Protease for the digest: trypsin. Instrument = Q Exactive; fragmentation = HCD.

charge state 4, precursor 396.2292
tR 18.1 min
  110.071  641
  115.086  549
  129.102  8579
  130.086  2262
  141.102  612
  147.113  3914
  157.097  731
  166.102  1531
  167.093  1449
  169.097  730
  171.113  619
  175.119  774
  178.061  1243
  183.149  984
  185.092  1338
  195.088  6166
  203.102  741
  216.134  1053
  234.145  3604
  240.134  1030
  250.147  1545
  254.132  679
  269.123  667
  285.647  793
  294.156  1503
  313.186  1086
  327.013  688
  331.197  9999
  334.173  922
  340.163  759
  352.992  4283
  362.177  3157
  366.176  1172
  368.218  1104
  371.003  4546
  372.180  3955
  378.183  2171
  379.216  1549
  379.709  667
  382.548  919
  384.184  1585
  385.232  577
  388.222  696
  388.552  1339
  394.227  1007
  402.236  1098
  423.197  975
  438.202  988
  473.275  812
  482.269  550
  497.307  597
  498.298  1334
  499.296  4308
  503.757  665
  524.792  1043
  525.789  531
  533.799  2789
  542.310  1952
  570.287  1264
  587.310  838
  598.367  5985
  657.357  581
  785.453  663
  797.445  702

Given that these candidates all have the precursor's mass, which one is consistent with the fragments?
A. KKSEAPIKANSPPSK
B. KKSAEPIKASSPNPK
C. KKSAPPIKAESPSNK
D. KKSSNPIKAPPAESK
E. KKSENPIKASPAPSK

The answer is E.

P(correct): 99%
Matched peaks: 147.113: y1+, 234.145: y2+, 331.197: y3+, 166.102: y3++, 402.236: y4+, 250.147: y5++, 657.357: y7+, 785.453: y8+, 498.298: y10++, 129.102: b2++, 473.275: b4+, 587.310: b5+, 797.445: b7+, 542.310: b10++, 394.227: b11+++, 130.086: y1-NH3+, 216.134: y2-H2O+, 313.186: y3-H2O+, 157.097: y3-H2O++, 570.287: b5-NH3+, 285.647: b5-NH3++, 334.173: b6-NH3++, 533.799: b10-NH3++, 141.102: int(PA-CO), 169.097: int(PA), 185.092: int(SP), 497.307: int(PIKAS)